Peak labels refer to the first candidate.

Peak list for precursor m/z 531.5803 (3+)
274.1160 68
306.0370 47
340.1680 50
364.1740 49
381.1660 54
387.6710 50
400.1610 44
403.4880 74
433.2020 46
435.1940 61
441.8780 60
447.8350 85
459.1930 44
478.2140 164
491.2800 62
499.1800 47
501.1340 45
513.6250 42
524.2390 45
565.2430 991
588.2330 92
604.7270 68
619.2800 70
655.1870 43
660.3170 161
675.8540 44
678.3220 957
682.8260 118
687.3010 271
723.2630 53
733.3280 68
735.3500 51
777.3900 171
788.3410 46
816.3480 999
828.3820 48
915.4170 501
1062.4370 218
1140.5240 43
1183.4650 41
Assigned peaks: 478.2140 y4, 565.2430 y5 +S, 678.3220 y6 +L, 777.3900 y7 +V, 1140.5240 y10 +AYE, 682.8260 y12^2 +SH, 524.2390 b5, 687.3010 b6 +Y, 816.3480 b7 +E, 915.4170 b8 +V, 274.1160 y5-18^2, 660.3170 y6-18, 435.1940 b4-18, 459.1930 internal SHAY
Candidate: DLSHAYEVLSDSEK, confident
Mods: none
Calculated monoisotopic mass: 1591.7366 Da
Error: -11.0 ppm
Explained intensity: 74%
Backbone bonds with an ion: 8 of 13
Protein match: Uncharacterized protein (PDIGIT_LOCUS2199, A0A9W4U3C0)
Taxon: Periconia digitata
Observed mass: 1591.719 Da
Order taken from the database: D1-L2, S3-H4, D11-K14

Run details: Sample from Periconia digitata. Conditions of this sample: strain: Y3 (CNCM I-4278); material: mycelium. The proteins underwent trypsin digestion. Acquisition was done on timsTOF Pro.